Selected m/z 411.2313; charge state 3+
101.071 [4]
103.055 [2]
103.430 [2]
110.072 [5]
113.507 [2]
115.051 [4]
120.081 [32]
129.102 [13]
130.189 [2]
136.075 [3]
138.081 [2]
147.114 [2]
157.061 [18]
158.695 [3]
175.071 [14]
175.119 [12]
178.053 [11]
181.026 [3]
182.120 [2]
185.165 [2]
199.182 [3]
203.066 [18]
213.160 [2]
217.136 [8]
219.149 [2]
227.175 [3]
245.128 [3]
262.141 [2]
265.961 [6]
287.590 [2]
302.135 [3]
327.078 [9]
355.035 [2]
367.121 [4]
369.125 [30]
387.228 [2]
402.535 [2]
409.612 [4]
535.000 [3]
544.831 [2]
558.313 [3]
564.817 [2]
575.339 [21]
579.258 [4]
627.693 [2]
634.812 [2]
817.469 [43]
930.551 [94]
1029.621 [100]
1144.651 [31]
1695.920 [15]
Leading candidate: SDVLLEPFRR
Certainty: secure, 99%
Modified residues: none; Monoisotopic mass: 1230.6721 Da; Matched intensity: 70%; Bond coverage: 6 of 9; Protein: Alpha-methylacyl-CoA racemase (AMACR, Q9UHK6); Stretches of unproven order: L5-E6, P7-R9
Matched peaks: 175.119 y1; 575.339 y4; 817.469 y6; 930.551 y7; 1029.621 y8; 1144.651 y9; 203.066 b2; 302.135 b3; 558.313 y4-NH3; 175.071 a2; 185.165 internal VL-CO; 199.182 internal LL-CO; 213.160 internal VL; 217.136 internal PF-CO; 227.175 internal LL; 245.128 internal PF; 120.081 imm F

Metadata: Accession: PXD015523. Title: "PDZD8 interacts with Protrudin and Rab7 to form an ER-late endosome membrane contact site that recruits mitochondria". The biological material was derived from Homo sapiens. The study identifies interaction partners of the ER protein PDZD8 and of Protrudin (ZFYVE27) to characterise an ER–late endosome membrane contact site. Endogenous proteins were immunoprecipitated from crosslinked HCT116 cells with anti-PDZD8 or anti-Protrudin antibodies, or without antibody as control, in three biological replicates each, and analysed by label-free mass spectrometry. DSP-crosslinked HCT116 lysates; antibody pull-down on protein G magnetic beads, on-column trypsin digestion, C18 StageTips; 50 cm PepMap column, 140 min gradient, Q Exactive Plus, data-dependent top-10 HCD; MaxQuant/Andromeda peak lists. Experimental condition: strain: HCT116; material: cells; treatment: DSP crosslinking; extract: immunoprecipitation, on-bead tryptic digest. The digesting enzyme was trypsin. MS instrument: Q Exactive Plus. Multiply charged fragments may be listed at their singly charged m/z, since the data were charge-deconvoluted.